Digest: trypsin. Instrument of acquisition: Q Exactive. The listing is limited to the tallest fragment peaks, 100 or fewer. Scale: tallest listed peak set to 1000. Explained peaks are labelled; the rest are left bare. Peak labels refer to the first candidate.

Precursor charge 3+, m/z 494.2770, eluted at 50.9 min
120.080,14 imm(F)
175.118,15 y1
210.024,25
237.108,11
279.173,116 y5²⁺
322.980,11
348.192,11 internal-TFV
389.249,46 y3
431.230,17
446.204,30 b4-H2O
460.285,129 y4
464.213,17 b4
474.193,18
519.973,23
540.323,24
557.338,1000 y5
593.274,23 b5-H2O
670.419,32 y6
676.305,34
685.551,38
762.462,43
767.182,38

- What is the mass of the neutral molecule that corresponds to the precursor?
  1479.809 Da [(m/z − 1.00728) × 3].

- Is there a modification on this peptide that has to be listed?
  No, there is none to report.

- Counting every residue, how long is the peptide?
  13 amino acid residues.

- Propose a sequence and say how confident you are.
  FSQTFVTIPATLR
Confidence in the match: secure